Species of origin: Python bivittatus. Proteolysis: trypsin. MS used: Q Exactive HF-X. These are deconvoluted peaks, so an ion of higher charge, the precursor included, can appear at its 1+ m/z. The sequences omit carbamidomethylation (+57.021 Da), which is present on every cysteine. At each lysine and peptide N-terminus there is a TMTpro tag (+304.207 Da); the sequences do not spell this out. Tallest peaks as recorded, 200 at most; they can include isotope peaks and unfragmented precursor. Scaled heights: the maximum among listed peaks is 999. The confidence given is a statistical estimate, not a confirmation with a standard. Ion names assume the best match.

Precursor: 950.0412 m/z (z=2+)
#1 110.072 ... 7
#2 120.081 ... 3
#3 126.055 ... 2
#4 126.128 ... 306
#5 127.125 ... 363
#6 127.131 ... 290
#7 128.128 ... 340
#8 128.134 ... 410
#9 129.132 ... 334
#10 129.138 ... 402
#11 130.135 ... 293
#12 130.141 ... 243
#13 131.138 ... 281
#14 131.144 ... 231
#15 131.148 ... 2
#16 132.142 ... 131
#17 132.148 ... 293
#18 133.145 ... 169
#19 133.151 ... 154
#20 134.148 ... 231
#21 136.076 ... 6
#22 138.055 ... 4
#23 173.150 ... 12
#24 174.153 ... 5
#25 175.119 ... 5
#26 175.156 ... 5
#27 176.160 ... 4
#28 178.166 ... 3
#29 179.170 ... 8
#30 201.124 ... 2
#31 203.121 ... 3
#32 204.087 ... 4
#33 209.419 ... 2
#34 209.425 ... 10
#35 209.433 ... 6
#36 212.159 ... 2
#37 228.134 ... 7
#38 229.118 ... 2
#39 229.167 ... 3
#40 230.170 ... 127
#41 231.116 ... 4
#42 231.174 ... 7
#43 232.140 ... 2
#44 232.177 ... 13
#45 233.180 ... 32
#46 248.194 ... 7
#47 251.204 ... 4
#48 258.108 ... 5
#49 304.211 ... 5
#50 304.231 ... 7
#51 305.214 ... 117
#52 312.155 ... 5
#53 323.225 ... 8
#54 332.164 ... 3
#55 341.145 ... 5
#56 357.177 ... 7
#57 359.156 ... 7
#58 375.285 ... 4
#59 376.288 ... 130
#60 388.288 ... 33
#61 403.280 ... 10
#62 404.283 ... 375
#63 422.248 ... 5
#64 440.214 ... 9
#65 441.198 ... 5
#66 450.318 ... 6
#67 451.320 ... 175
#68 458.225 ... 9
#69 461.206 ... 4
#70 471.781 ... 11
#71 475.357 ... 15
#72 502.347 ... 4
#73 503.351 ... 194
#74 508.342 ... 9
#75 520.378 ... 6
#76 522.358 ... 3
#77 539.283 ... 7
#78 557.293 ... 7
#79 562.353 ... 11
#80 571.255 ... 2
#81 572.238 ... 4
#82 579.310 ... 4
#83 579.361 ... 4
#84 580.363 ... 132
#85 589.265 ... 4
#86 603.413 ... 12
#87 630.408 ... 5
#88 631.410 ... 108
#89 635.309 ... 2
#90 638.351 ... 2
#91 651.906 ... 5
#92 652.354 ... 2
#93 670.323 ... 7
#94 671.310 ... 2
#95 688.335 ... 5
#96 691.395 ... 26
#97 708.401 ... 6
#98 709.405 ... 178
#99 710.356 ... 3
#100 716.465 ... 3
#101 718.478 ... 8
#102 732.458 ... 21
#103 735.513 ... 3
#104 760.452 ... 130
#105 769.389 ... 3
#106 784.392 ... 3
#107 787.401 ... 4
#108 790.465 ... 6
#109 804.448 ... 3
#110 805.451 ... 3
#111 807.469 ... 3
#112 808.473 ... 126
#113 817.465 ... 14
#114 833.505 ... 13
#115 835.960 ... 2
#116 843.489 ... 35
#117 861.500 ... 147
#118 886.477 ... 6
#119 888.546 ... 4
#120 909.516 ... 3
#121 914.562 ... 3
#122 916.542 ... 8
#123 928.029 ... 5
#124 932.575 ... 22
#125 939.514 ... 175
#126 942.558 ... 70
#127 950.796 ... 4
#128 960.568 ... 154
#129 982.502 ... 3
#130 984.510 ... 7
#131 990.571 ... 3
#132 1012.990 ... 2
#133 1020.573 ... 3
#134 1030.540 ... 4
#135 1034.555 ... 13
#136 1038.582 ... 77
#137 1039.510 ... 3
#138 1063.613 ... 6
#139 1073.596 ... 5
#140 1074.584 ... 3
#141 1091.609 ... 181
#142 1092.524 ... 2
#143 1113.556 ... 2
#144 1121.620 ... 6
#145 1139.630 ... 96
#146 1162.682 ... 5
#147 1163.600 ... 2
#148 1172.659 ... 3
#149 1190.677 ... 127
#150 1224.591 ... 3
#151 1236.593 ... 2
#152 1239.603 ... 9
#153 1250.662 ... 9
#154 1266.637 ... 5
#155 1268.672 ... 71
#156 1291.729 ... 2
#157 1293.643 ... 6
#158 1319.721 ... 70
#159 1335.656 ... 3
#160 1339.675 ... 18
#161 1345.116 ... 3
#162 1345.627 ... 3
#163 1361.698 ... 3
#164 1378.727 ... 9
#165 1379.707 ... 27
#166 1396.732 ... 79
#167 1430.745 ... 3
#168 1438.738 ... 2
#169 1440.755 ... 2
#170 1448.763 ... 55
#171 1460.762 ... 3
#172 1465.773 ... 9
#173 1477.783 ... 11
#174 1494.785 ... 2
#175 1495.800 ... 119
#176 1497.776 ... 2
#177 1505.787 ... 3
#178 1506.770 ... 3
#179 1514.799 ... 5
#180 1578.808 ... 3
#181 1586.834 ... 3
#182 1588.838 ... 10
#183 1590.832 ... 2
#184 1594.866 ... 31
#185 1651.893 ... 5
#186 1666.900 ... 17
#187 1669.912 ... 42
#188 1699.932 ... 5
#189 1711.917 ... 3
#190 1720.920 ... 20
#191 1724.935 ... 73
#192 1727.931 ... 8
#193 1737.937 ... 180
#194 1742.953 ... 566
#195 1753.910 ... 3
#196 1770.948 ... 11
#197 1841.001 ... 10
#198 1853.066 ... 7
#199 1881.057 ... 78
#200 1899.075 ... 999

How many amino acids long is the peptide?
Residue count: 11.

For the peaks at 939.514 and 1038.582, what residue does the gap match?
gap=99.068; residue=valine (V); residue mass=99.068

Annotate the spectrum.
[(451.320, "y1"), (580.363, "y2"), (709.405, "y3"), (808.473, "y4"), (939.514, "y5"), (1038.582, "y6"), (1139.630, "y7"), (1268.672, "y8"), (1396.732, "y9"), (1495.800, "y10"), (404.283, "b1"), (503.351, "b2"), (631.410, "b3"), (760.452, "b4"), (861.500, "b5"), (960.568, "b6"), (1091.609, "b7"), (1190.677, "b8"), (1319.721, "b9"), (1448.763, "b10"), (562.353, "y2-18"), (691.395, "y3-18"), (790.465, "y4-18"), (1020.573, "y6-18"), (1121.620, "y7-18"), (1250.662, "y8-18"), (1378.727, "y9-18"), (1379.707, "y9-17"), (1477.783, "y10-18"), (843.489, "b5-18"), (942.558, "b6-18"), (1073.596, "b7-18"), (1074.584, "b7-17"), (1172.659, "b8-18"), (1430.745, "b10-18"), (376.288, "a1"), (475.357, "a2"), (603.413, "a3"), (732.458, "a4"), (833.505, "a5"), (932.575, "a6"), (1063.613, "a7"), (1162.682, "a8"), (1291.729, "a9"), (1899.075, "p"), (201.124, "internal TV"), (203.121, "internal VM-28"), (228.134, "internal VQ"), (229.118, "internal VE"), (231.116, "internal VM"), (258.108, "internal QE"), (332.164, "internal TVM"), (341.145, "internal QET-18"), (357.177, "internal VQE"), (359.156, "internal QET"), (458.225, "internal VQET"), (461.206, "internal ETVM"), (305.214, "whole tag"), (126.128, "tag reporter"), (127.125, "tag reporter"), (127.131, "tag reporter"), (128.128, "tag reporter"), (128.134, "tag reporter"), (129.132, "tag reporter"), (129.138, "tag reporter"), (130.135, "tag reporter"), (130.141, "tag reporter"), (131.138, "tag reporter"), (131.144, "tag reporter"), (131.148, "tag reporter"), (132.142, "tag reporter"), (132.148, "tag reporter"), (133.145, "tag reporter"), (133.151, "tag reporter"), (134.148, "tag reporter")]

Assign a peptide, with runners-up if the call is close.
VVQETVMVEEK (confidence 99%)

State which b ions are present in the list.
b1, b2, b3, b4, b5, b6, b7, b8, b9 and b10.